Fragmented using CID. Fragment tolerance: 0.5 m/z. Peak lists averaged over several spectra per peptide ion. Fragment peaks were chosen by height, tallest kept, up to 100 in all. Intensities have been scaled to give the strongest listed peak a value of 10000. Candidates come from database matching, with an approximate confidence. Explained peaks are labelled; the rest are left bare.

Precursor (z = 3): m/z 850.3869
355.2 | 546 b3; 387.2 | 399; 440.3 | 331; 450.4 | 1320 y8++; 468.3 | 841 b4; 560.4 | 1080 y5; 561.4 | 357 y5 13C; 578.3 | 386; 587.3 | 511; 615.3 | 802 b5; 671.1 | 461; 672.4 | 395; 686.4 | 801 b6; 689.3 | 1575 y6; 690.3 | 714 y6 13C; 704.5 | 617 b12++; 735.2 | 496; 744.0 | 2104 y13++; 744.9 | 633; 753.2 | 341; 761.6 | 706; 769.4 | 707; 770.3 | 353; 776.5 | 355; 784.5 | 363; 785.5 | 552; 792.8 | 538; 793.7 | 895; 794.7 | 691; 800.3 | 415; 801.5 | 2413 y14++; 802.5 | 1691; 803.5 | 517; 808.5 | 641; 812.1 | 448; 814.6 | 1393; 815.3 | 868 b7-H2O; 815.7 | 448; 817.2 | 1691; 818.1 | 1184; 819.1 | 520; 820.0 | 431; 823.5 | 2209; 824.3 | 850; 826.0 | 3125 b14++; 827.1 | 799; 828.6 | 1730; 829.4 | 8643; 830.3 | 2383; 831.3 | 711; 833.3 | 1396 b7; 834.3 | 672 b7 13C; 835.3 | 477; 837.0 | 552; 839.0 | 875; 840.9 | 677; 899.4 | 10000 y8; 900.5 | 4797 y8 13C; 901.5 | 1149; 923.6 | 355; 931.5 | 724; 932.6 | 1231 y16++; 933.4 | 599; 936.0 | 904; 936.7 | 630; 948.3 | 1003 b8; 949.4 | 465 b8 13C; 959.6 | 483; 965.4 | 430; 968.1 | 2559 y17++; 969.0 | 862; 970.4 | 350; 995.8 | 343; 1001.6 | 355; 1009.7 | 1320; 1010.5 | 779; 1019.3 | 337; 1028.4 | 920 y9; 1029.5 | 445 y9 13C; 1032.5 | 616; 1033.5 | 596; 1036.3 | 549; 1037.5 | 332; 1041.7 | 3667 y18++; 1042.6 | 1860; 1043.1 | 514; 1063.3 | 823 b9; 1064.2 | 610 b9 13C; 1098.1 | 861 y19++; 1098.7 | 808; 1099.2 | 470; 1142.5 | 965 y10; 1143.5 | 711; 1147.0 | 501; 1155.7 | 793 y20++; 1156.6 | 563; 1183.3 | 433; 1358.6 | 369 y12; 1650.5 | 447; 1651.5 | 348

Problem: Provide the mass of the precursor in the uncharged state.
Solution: 2548.139 Da, i.e. (m/z − 1.00728) × 3.

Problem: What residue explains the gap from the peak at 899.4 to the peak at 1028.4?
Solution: A gap of 129.0 fits glutamate (E), residue mass 129.0.

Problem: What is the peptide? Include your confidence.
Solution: Q(pyro)KDIFAM(ox)DDKSENEPIENEAAR, probability 0.99

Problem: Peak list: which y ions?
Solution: y5, y6, y8, y9, y10, y12, y13, y14, y16, y17, y18, y19 and y20.

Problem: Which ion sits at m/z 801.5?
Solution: Peak at m/z 801.5, assigned y14++: the last 14 residues (DKSENEPIENEAAR), charge 2+.

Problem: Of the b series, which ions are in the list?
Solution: b3, b4, b5, b6, b7, b8, b9, b12 and b14.